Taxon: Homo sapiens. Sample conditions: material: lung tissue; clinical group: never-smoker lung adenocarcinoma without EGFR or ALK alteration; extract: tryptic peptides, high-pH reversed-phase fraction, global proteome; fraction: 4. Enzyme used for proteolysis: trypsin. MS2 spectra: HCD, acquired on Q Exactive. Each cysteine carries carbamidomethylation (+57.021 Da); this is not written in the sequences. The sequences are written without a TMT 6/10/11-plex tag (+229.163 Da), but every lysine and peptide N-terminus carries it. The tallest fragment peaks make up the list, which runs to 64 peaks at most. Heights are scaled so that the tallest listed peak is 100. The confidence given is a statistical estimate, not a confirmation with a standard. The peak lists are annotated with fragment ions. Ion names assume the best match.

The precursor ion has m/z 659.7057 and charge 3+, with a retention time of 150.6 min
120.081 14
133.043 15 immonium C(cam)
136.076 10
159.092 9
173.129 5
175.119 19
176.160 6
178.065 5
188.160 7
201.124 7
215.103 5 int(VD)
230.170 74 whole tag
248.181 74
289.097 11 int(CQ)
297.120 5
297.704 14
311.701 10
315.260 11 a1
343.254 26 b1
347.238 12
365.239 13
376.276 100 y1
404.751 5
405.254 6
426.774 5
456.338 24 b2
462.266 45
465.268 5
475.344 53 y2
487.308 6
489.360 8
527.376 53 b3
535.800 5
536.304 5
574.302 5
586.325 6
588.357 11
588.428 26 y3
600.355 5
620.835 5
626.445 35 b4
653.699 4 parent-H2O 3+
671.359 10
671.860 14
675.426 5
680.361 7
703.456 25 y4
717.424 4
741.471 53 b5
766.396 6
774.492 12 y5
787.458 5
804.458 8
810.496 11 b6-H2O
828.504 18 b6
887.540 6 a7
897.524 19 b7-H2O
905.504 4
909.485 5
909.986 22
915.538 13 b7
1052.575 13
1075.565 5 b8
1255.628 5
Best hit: ILAVDSSCQADLVK (prob. 99%)
Calculated mass: 1976.1018 Da
Precursor error: -3.3 ppm
Source protein: Regulatory-associated protein of mTOR (RPTOR, Q8N122)
Position in protein: 498-511
Taxon: Homo sapiens
Residues the ladder does not order: none